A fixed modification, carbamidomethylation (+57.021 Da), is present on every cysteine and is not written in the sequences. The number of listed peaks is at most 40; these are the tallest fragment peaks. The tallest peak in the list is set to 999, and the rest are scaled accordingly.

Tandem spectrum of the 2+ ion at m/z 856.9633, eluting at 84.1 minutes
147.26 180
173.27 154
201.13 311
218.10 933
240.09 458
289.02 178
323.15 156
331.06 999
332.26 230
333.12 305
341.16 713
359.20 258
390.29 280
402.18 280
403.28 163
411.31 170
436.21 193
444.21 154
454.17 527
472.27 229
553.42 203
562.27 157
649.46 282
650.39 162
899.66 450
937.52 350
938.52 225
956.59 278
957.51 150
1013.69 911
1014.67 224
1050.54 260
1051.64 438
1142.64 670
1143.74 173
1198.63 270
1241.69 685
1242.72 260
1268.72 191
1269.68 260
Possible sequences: {"SLASIVEGGPLEAVASGR": "90%"}
Modifications: none | Formula: C73H125N21O26 | Error: +0.9 ppm | Intensity explained: 44% | Bond coverage: 8 of 17 | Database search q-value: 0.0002 | Source protein: Uncharacterized protein (TK0001_0789, A0A2N9AJ76) | Position in protein: 41-58 | Organism: Methylorubrum extorquens | Neutral mass: 1711.912 Da
Fragment assignments: a(2) = 173.27, b(2) = 201.13, b(4)-H2O = 341.16, b(4) = 359.20, y(4) = 390.29, b(5) or y(5)-NH3 = 472.27, b(6)-H2O = 553.42, y(9) = 899.66, y(10) = 956.59, y(10) isotope = 957.51, y(11) = 1013.69, y(11) isotope = 1014.67, y(12) = 1142.64, y(12) isotope = 1143.74, y(13) = 1241.69, y(13) isotope = 1242.72

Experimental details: The material is from Methylorubrum extorquens PA1. Sample conditions: strain: PA1; material: bacterial cells. The peptides come from proteins digested with trypsin. Acquisition: HCD on Orbitrap Fusion. Fragment tolerance: 0.5 m/z.